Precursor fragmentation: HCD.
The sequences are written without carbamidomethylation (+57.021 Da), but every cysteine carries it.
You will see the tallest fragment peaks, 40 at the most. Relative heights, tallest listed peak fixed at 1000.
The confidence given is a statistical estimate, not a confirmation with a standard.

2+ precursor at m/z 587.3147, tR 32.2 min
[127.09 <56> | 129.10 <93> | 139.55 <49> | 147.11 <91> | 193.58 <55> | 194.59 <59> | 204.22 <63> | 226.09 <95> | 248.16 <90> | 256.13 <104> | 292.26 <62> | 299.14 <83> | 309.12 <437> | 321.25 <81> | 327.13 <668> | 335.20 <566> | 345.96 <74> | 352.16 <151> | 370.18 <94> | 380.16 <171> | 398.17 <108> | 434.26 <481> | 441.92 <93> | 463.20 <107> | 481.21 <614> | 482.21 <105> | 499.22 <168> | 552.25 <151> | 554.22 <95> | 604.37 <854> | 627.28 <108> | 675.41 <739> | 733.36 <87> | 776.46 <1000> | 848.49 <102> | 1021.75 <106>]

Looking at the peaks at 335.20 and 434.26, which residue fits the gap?
The step is 99.06; valine (V) has residue mass 99.07 and matches it.

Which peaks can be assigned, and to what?
y(8) (776.46) | y(6) (604.37) | y(7) (675.41) | b(3) (327.13) | b(5)-18 (481.21) | y(3) (335.20) | y(4) (434.26) | b(3)-18 (309.12) | b(4)-18 (380.16) | b(5) (499.22) | b(6)-18 (552.25) | b(4) (398.17) | b(7) (627.28) | b(2) (226.09) | a(4) (370.18) | y(1)-18 (129.10) | y(1) (147.11) | y(2) (248.16) | a(3) (299.14)

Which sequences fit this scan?
(-17.03)-QNTATAGIVSTK
How sure: 99%